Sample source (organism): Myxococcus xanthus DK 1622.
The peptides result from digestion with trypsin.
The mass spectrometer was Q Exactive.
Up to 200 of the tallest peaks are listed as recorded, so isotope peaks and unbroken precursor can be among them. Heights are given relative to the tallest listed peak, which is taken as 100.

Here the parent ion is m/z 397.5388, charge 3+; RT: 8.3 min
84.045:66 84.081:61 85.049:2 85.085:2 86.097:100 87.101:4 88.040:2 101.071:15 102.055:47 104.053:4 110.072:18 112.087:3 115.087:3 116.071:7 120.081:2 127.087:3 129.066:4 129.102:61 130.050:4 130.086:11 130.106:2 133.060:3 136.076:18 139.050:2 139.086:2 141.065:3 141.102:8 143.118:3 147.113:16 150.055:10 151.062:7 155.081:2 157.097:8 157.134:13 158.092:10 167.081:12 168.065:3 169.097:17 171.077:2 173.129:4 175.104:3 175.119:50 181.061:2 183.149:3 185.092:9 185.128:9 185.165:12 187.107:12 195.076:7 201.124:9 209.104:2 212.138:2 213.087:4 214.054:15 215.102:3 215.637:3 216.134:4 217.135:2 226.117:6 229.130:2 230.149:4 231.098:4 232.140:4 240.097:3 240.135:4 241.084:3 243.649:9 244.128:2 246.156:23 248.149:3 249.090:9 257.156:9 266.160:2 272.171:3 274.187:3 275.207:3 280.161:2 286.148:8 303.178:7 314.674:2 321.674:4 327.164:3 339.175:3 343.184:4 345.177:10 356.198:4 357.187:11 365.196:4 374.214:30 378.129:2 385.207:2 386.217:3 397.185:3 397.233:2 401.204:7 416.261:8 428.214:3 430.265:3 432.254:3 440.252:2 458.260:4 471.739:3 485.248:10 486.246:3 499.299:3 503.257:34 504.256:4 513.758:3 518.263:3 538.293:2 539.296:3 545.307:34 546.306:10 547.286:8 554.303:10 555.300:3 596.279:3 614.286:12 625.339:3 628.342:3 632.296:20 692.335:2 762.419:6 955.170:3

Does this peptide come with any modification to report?
No reportable modification.

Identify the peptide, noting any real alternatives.
- TKDLTEEQAR (confident, 99%)

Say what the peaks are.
[(175.119, "y1"), (246.156, "y2"), (374.214, "y3"), (503.257, "y4"), (632.296, "y5"), (230.149, "b2"), (345.177, "b3"), (458.260, "b4"), (280.161, "b5^2"), (158.092, "y1-NH3"), (229.130, "y2-NH3"), (357.187, "y3-NH3"), (485.248, "y4-H2O"), (614.286, "y5-H2O"), (212.138, "b2-H2O"), (327.164, "b3-H2O"), (440.252, "b4-H2O"), (430.265, "a4"), (84.045, "imm. E-H2O"), (84.081, "imm. K-NH3"), (86.097, "imm. L/I"), (88.040, "imm. D"), (101.071, "imm. Q"), (102.055, "imm. E"), (112.087, "imm. R-NH3"), (85.049, "imm. E-H2O iso1"), (85.085, "imm. K-NH3 iso1"), (87.101, "imm. L/I iso1"), (504.256, "y4 iso1")]

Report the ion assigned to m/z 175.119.
m/z 175.119 is y1: the last residue (R), charge 1+.

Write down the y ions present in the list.
y1, y2, y3, y4 and y5.

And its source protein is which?
Small ribosomal subunit protein uS13 (rpsM, Q1D751), residues 45 to 54.

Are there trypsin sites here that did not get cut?
Missed sites: 1, after K2.